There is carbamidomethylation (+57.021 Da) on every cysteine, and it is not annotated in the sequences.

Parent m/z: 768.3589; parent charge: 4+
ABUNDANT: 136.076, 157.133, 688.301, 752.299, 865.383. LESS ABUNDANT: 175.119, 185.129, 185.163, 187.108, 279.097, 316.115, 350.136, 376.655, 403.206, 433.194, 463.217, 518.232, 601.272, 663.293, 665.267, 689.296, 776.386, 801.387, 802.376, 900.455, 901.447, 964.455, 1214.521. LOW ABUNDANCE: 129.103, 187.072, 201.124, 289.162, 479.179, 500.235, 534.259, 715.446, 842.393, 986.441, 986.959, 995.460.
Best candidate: ALYDAELSQM(ox)QTHISDTSVVLSM(ox)DNNR - 0.99
Mods: oxidation on M10 and oxidation on M23 | Theoretical neutral mass: 3069.4019 Da | Intensity explained: 86% | Order not shown by the fragments: A1-L2, Y3-D4, S8-V19
Annotation:
Imm-Y: 136.076
a(2): 157.133
y(1): 175.119
b(2): 185.129
internal DA: 187.072
internal SV: 187.108
internal LS: 201.124
internal YD: 279.097
y(2): 289.162
internal DAE: 316.115
internal YDA: 350.136
y(6)++: 376.655
y(3): 403.206
y(7)++: 433.194
b(4): 463.217
internal YDAE: 479.179
y(4): 518.232
b(5): 534.259
y(5)-CH4SO: 601.272
b(6): 663.293
y(5): 665.267
y(6)-CH4SO: 688.301
y(6): 752.299
b(7): 776.386
y(7)-CH4SO: 801.387
y(7): 865.383
y(8)-CH4SO: 900.455
y(8): 964.455
b(18)-H2O++: 995.460

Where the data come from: Taxon: Homo sapiens. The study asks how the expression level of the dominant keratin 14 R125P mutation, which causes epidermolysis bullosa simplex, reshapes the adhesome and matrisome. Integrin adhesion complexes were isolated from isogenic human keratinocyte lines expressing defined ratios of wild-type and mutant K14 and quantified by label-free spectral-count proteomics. The sample: material: integrin adhesion complexes from keratinocytes; time: 72 h culture; extract: DTBP-crosslinked integrin adhesion complex isolation, in-gel trypsin digestion. The peptides come from proteins digested with trypsin. Spectra from Q Exactive HF.